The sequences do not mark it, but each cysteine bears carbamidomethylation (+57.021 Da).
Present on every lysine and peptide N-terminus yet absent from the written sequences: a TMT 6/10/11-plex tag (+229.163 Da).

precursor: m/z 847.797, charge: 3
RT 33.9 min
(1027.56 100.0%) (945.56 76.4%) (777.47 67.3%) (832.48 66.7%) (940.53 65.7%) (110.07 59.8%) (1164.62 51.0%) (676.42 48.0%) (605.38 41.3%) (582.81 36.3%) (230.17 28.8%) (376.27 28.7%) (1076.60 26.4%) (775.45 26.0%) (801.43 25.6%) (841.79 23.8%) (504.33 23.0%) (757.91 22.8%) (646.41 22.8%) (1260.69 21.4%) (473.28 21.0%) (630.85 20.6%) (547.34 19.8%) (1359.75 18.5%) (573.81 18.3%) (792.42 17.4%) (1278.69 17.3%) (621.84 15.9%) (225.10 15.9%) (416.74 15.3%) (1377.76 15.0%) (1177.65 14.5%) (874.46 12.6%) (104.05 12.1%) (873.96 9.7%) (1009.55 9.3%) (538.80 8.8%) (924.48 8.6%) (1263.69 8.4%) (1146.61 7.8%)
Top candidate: FGIVEGLMTTVHSYTATQK 99%
Mods: only the fixed ones | Calculated mass: 2540.3714 Da | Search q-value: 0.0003 | From protein: Glyceraldehyde-3-phosphate dehydrogenase (CTHT_0004880, G0RXZ8) | Protein's organism: Chaetomium thermophilum | Order not shown by the fragments: F1-I3
Peak labels:
(1027.56 100.0%) [y7] (945.56 76.4%) [b7] (777.47 67.3%) [y5] (832.48 66.7%) [b6] (940.53 65.7%) [y6] (110.07 59.8%) [imm H] (1164.62 51.0%) [y8] (676.42 48.0%) [y4] (605.38 41.3%) [y3] (582.81 36.3%) [y8^2+] (230.17 28.8%) [whole tag] (376.27 28.7%) [y1] (1076.60 26.4%) [b8] (775.45 26.0%) [b5] (801.43 25.6%) [b13^2+] (841.79 23.8%) [p-18^3+] (504.33 23.0%) [y2] (757.91 22.8%) [b12^2+] (646.41 22.8%) [b4] (1260.69 21.4%) [b10-18] (473.28 21.0%) [unknown] (630.85 20.6%) [unknown] (547.34 19.8%) [b3] (1359.75 18.5%) [b11-18] (573.81 18.3%) [y8-18^2+] (792.42 17.4%) [b13-18^2+] (1278.69 17.3%) [b10] (621.84 15.9%) [unknown] (225.10 15.9%) [int HS] (416.74 15.3%) [unknown] (1377.76 15.0%) [b11] (1177.65 14.5%) [b9] (874.46 12.6%) [b14-18^2+ M+1] (104.05 12.1%) [imm M] (873.96 9.7%) [b14-18^2+] (1009.55 9.3%) [y7-18] (538.80 8.8%) [unknown] (924.48 8.6%) [b15-18^2+] (1263.69 8.4%) [y9] (1146.61 7.8%) [y8-18]

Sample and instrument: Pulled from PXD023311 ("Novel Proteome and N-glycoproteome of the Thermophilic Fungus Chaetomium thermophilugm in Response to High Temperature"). The sample is from Thermochaetoides thermophila. The sample: strain: CGMCC 3.17990; material: mycelium; medium: CCM medium; time: 3 days growth; temperature: 30, 50 and 55 °C mixed in one TMT set; fraction: 17. The proteins were cleaved with trypsin. Spectra were recorded on Q Exactive Plus using HCD fragmentation.